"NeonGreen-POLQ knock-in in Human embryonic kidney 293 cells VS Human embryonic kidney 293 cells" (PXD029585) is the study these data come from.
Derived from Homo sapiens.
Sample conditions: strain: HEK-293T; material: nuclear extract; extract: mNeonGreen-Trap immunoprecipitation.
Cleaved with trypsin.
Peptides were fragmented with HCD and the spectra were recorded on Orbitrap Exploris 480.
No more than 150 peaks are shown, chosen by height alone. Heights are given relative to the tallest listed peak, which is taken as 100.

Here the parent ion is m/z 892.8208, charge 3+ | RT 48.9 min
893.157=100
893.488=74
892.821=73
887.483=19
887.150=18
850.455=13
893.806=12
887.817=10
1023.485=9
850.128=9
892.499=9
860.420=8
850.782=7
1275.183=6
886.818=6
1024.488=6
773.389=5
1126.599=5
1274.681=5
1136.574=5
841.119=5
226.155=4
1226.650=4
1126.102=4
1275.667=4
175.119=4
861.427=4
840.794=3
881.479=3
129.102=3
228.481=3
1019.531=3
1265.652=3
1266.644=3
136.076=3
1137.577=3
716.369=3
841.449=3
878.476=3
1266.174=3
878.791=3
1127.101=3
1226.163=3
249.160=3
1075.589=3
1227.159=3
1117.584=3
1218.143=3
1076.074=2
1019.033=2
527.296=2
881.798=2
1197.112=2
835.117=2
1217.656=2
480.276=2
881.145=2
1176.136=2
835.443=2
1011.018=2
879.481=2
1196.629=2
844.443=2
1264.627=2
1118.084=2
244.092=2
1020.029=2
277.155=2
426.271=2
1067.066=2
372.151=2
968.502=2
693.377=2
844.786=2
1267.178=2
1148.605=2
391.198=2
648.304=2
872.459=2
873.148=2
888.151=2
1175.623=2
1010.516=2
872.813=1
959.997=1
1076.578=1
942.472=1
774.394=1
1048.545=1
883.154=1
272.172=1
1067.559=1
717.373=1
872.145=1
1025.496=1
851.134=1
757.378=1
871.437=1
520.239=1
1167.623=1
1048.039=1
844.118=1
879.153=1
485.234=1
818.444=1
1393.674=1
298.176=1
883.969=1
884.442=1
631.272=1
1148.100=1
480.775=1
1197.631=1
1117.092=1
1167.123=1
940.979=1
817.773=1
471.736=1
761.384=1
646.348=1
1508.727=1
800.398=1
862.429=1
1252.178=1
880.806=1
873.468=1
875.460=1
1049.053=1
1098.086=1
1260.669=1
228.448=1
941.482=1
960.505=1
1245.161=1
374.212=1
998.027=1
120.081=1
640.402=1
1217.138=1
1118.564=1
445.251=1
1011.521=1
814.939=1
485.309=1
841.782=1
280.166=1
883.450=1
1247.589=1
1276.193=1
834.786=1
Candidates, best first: {"KPTVTLTYGSSRPSIEIYRPPASR": 0.90}
Calculated mass: 2675.4395 Da | Share of listed intensity explained: 67% | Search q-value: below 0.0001 | Protein: Zinc finger CCCH domain-containing protein 14 (ZC3H14, Q6PJT7) | Protein positions: 198-221 | Organism: Homo sapiens
Fragment annotation:
136.076 imm(Y)
175.119 y1
226.155 b2
280.166 int(PTV-H2O)
298.176 int(PTV)
426.271 b4
480.276 y8++
480.775 y8++ M+1
527.296 y5
640.402 b6
646.348 b12++
693.377 y12++
814.939 y14++
817.773 y22+++
850.128 y23+++
850.455 y23+++ M+1
878.476 y16-NH3++
886.818 p-H2O+++
887.150 p-NH3+++
887.483 p-NH3+++ M+1
887.817 p-NH3+++ M+2
888.151 p-NH3+++ M+3
892.821 p+++
893.157 p+++ M+1
893.488 p+++ M+2
959.997 y17-NH3++
960.505 y17-NH3++ M+1
968.502 y17++
1010.516 y18-NH3++
1011.018 y18-NH3++ M+1
1011.521 y18-NH3++ M+2
1019.033 y18++
1019.531 y18++ M+1
1020.029 y18++ M+2
1067.066 b19-NH3++
1067.559 b19-NH3++ M+1
1075.589 b19++
1117.092 y20-H2O++
1117.584 b11-H2O
1118.564 b11-NH3
1126.102 y20++
1126.599 y20++ M+1
1127.101 y20++ M+2
1167.123 y21-NH3++
1167.623 y21-NH3++ M+1
1175.623 y21++
1217.138 y22-H2O++
1217.656 y22-NH3++
1226.163 y22++
1265.652 y23-H2O++
1266.174 y23-NH3++
1274.681 y23++
1275.183 y23++ M+1